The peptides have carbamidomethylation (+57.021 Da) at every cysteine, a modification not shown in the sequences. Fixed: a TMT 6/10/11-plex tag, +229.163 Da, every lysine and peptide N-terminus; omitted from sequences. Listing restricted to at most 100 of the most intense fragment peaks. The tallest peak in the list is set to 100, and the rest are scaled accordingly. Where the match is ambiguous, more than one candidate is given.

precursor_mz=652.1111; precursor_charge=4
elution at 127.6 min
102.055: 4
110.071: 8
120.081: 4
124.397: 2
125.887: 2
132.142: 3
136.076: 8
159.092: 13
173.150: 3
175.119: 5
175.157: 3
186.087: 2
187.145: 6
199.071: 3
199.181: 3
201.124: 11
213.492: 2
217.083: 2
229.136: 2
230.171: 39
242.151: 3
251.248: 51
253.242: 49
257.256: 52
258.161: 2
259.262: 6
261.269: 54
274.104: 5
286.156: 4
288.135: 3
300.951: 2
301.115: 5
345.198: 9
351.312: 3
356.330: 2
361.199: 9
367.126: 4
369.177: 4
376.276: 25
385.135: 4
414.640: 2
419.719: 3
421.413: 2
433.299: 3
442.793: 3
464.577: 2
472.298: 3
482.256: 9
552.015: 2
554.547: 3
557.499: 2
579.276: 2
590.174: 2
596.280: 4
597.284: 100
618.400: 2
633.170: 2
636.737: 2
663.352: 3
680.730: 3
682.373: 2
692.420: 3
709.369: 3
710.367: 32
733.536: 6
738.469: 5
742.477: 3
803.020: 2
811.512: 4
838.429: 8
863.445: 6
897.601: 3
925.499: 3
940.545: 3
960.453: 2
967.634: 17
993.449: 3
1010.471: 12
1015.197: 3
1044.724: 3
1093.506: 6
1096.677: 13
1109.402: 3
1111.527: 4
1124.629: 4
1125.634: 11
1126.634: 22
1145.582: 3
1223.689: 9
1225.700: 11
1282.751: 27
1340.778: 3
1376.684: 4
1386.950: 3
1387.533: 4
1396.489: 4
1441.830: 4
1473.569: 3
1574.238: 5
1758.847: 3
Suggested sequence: DHDIQGDTLVWEAYKK (prob. 99%)
Modified residues: only the fixed ones
Theoretical neutral mass: 2604.4156 Da
Precursor error: -0.1 ppm
Share of listed intensity explained: 43%
Bond coverage: 12 of 15
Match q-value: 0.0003
Protein match: Reticulocalbin-3 (MGAL_10B092212B, A0A8B6GTW9)
Residues: 147-162
Protein's organism: Mytilus galloprovincialis
Precursor neutral mass: 2604.415 Da
Residues whose order the peaks leave open: G6-D7, L9-V10, A13-Y14
Peak assignments: 102.06 -> imm E; 110.07 -> imm H; 136.08 -> imm Y; 159.09 -> imm W; 230.17 -> cleaved tag; 274.10 -> int. GDT; 301.12 -> int. QGD; 345.20 -> b1+; 376.28 -> y1+; 419.72 -> b5++; 482.26 -> b2+; 579.28 -> b3-H2O+; 597.28 -> b3+; 682.37 -> a4+; 710.37 -> b4+; 733.54 -> y2+; 838.43 -> b5+; 967.63 -> y4+; 993.45 -> b7-NH3+; 1010.47 -> b7+; 1093.51 -> b8-H2O+; 1096.68 -> y5+; 1111.53 -> b8+; 1282.75 -> y6+

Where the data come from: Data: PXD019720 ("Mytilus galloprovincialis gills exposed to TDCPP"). The sample material stems from Mytilus galloprovincialis. Experimental condition: run type: fraction series; material: gills; mixed conditions: control, solvent control (acetone) and TDCPP 10 µg/L at 7 and 28 days; extract: high pH reversed-phase peptide fraction; fraction: fraction 4. Proteins were subjected to digestion with trypsin. What were the spectra measured on? LTQ Orbitrap Elite.